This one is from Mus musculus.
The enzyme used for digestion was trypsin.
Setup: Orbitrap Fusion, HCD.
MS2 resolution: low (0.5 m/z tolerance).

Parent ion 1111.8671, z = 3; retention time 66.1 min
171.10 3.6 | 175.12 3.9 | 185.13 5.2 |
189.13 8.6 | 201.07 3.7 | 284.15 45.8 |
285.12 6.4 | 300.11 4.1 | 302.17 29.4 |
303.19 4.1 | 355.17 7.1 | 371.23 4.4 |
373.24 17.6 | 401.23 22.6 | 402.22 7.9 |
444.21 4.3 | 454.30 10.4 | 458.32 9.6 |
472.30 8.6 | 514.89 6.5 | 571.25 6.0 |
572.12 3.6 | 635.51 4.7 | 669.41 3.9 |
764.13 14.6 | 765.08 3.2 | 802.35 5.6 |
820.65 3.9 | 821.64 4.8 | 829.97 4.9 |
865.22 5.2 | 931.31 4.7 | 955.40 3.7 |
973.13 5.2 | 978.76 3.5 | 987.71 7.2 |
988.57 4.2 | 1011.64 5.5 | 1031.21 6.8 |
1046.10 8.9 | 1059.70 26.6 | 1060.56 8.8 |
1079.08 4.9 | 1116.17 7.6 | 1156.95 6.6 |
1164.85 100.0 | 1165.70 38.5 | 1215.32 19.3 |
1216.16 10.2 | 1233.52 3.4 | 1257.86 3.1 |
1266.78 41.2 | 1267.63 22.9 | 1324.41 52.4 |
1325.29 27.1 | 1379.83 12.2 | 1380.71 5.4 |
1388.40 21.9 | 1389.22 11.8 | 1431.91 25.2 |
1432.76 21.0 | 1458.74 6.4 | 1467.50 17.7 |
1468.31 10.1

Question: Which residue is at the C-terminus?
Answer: Arginine (R)

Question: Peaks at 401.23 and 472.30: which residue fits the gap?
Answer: With a residue mass of 71.04, alanine (A) matches the gap of 71.07.

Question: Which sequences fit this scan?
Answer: TSLVASQDCTPLGSNMSDQEQLLNVENQRR 0.99

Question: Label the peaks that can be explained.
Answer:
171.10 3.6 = b2-H2O | 175.12 3.9 = y1 | 185.13 5.2 = unknown |
189.13 8.6 = b2 | 201.07 3.7 = unknown | 284.15 45.8 = b3-H2O |
285.12 6.4 = unknown | 300.11 4.1 = unknown | 302.17 29.4 = b3 |
303.19 4.1 = unknown | 355.17 7.1 = unknown | 371.23 4.4 = unknown |
373.24 17.6 = a4 | 401.23 22.6 = b4 | 402.22 7.9 = b4 iso1 |
444.21 4.3 = unknown | 454.30 10.4 = b5-H2O | 458.32 9.6 = y7++ |
472.30 8.6 = b5 | 514.89 6.5 = y8++ | 571.25 6.0 = y9++ |
572.12 3.6 = unknown | 635.51 4.7 = y10++ | 669.41 3.9 = b7-H2O |
764.13 14.6 = y12++ | 765.08 3.2 = unknown | 802.35 5.6 = b8 |
820.65 3.9 = unknown | 821.64 4.8 = y13++ | 829.97 4.9 = unknown |
865.22 5.2 = y14++ | 931.31 4.7 = unknown | 955.40 3.7 = unknown |
973.13 5.2 = unknown | 978.76 3.5 = unknown | 987.71 7.2 = y16++ |
988.57 4.2 = unknown | 1011.64 5.5 = unknown | 1031.21 6.8 = y17++ |
1046.10 8.9 = unknown | 1059.70 26.6 = y18++ | 1060.56 8.8 = unknown |
1079.08 4.9 = unknown | 1116.17 7.6 = y19++ | 1156.95 6.6 = unknown |
1164.85 100.0 = y20++ | 1165.70 38.5 = unknown | 1215.32 19.3 = y21++ |
1216.16 10.2 = unknown | 1233.52 3.4 = unknown | 1257.86 3.1 = unknown |
1266.78 41.2 = y22++ | 1267.63 22.9 = unknown | 1324.41 52.4 = y23++ |
1325.29 27.1 = unknown | 1379.83 12.2 = unknown | 1380.71 5.4 = unknown |
1388.40 21.9 = y24++ | 1389.22 11.8 = unknown | 1431.91 25.2 = y25++ |
1432.76 21.0 = unknown | 1458.74 6.4 = unknown | 1467.50 17.7 = y26++ |
1468.31 10.1 = unknown

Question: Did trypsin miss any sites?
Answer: Yes, 1: after R29.

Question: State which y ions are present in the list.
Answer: y1, y7, y8, y9, y10, y12, y13, y14, y16, y17, y18, y19, y20, y21, y22, y23, y24, y25 and y26.